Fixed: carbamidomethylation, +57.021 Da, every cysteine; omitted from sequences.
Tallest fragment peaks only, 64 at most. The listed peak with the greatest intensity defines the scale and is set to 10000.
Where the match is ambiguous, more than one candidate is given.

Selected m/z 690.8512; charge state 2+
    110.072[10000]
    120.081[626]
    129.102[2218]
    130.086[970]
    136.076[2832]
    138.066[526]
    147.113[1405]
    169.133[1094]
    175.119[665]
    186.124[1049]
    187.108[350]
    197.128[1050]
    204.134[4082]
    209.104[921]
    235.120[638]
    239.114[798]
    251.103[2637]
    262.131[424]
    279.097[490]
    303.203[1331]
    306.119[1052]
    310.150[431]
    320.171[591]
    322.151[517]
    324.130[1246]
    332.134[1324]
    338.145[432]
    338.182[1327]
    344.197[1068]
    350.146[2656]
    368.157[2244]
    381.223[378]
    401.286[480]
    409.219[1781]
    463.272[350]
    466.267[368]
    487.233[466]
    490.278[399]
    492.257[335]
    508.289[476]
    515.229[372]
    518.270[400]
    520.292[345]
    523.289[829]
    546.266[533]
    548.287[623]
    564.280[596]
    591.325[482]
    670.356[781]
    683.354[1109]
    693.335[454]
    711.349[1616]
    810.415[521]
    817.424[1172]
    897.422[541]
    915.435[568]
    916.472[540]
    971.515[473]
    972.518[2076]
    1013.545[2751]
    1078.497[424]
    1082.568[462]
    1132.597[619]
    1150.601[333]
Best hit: ETHPVFFGYVGK (high, 99%)
Mods: none
Chemical formula: C67H93N15O17
Mass error: +0.3 ppm
Intensity explained: 70%
Cleavages seen: 9 of 11
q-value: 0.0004
Neutral mass: 1379.688 Da
Peak labels: y1 = 147.113 | y2 = 204.134 | y3 = 303.203 | y4 = 466.267 | y5 = 523.289 | y6 = 670.356 | y7 = 817.424 | y7(2+) = 409.219 | y9 = 1013.545 | y10 = 1150.601 | b3 = 368.157 | b5 = 564.280 | b6 = 711.349 | b8 = 915.435 | b9 = 1078.497 | y1-H2O = 129.102 | y1-NH3 = 130.086 | y2-H2O = 186.124 | y2-NH3 = 187.108 | b3-H2O = 350.146 | b5-H2O = 546.266 | b6-H2O = 693.335 | b8-H2O = 897.422 | a6 = 683.354 | int. PV-CO = 169.133 | int. PV = 197.128 | int. HP = 235.120 | int. TH = 239.114 | int. PVF = 344.197 | int. FFGY = 515.229 | int. PVFFG = 548.287 | immonium H = 110.072 | immonium F = 120.081 | immonium Y = 136.076

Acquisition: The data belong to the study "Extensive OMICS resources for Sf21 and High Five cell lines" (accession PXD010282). The study covers Spodoptera frugiperda and Trichoplusia ni. The sample: strain: Sf21; material: cells; extract: tryptic peptides, high pH reversed-phase prefractionated; method: MaxQuant Andromeda peak list, HCD FTMS. Protease used: trypsin. Where isotope peaks gave a fragment's charge, it was converted to its singly charged m/z.